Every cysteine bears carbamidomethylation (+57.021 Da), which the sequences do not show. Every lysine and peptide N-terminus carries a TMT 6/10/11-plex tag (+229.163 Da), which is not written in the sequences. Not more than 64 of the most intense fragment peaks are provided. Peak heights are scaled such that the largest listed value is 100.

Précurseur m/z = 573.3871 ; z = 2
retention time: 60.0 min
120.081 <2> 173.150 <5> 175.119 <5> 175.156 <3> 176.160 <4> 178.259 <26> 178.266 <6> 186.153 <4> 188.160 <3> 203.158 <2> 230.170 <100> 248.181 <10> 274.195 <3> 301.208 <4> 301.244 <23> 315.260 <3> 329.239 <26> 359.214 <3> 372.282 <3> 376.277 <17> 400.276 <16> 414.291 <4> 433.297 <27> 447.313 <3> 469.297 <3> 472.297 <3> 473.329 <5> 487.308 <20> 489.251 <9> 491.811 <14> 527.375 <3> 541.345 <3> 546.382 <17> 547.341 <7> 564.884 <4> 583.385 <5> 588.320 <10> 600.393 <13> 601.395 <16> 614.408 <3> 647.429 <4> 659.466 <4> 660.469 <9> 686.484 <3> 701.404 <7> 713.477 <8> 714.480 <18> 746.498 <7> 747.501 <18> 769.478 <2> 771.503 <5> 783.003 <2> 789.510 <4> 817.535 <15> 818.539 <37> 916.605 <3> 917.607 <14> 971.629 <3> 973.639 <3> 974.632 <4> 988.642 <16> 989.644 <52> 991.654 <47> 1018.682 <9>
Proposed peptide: VASLLGK 99%
PTMs: only the fixed ones | Molecular formula: C47[13C]8H98N10[15N]2O13 | Calculated monoisotopic mass: 1144.7585 Da | Explained intensity: 41% | Backbone bonds with an ion: 6 of 6 | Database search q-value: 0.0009 | Neutral mass: 1144.760 Da
Peak labels:
120.081 <2> [?] 173.150 <5> [?] 175.119 <5> [?] 175.156 <3> [?] 176.160 <4> [?] 178.259 <26> [?] 178.266 <6> [?] 186.153 <4> [?] 188.160 <3> [?] 203.158 <2> [?] 230.170 <100> [tag ion] 248.181 <10> [?] 274.195 <3> [?] 301.208 <4> [?] 301.244 <23> [a1] 315.260 <3> [?] 329.239 <26> [b1] 359.214 <3> [?] 372.282 <3> [a2] 376.277 <17> [y1] 400.276 <16> [b2] 414.291 <4> [?] 433.297 <27> [y2] 447.313 <3> [?] 469.297 <3> [b3-H2O] 472.297 <3> [?] 473.329 <5> [?] 487.308 <20> [b3] 489.251 <9> [?] 491.811 <14> [?] 527.375 <3> [?] 541.345 <3> [?] 546.382 <17> [y3] 547.341 <7> [?] 564.884 <4> [?] 583.385 <5> [?] 588.320 <10> [?] 600.393 <13> [b4] 601.395 <16> [?] 614.408 <3> [?] 647.429 <4> [?] 659.466 <4> [y4] 660.469 <9> [?] 686.484 <3> [?] 701.404 <7> [?] 713.477 <8> [b5] 714.480 <18> [?] 746.498 <7> [y5] 747.501 <18> [?] 769.478 <2> [?] 771.503 <5> [?] 783.003 <2> [?] 789.510 <4> [?] 817.535 <15> [y6] 818.539 <37> [?] 916.605 <3> [?] 917.607 <14> [?] 971.629 <3> [?] 973.639 <3> [?] 974.632 <4> [?] 988.642 <16> [?] 989.644 <52> [?] 991.654 <47> [?] 1018.682 <9> [?]

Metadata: This sample is of Cricetulus griseus origin. Sample conditions: tmt channels: CHO-K1-IgG cells, CHL-YN-IgG cells, lung tissue (triplicates); fraction: 23. Protein cleavage by trypsin. These are HCD spectra acquired on Orbitrap Fusion Lumos.